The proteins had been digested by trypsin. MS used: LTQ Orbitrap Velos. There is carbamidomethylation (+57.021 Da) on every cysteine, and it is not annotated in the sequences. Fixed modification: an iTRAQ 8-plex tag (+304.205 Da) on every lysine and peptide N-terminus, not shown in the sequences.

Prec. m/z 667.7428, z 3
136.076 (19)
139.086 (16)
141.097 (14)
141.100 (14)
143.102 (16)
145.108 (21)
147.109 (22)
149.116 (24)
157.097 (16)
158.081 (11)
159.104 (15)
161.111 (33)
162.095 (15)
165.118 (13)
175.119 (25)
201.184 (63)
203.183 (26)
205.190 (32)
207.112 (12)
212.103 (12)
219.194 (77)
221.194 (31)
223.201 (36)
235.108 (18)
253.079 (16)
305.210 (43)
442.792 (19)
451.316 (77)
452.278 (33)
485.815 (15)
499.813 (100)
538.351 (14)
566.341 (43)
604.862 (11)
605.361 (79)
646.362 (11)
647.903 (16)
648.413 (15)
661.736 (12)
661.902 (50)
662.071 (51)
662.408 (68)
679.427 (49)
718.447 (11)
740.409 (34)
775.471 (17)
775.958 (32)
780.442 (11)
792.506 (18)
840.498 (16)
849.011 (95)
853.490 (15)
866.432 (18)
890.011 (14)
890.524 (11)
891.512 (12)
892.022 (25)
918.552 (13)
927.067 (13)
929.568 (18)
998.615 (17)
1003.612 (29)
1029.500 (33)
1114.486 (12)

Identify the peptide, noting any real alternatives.
FKNPNILDK, 99%

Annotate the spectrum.
451.316 [y1]; 566.341 [y2]; 679.427 [y3]; 792.506 [y4]; 1003.612 [y6]; 775.471 [y8^2+]; 452.278 [b1]; 442.792 [b2^2+]; 998.615 [b3]; 499.813 [b3^2+]; 605.361 [b5^2+]; 661.902 [b6^2+]; 718.447 [b7^2+]; 775.958 [b8^2+]; 661.736 [parent-18^3+]; 662.071 [parent-17^3+]; 305.210 [intact tag]; 662.408 [parent-17^3+ 13C]

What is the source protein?
Photosystem II reaction center Psb28 protein (psb28, A0T0H5), residues 36 to 44.

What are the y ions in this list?
y1, y2, y3, y4, y6 and y8.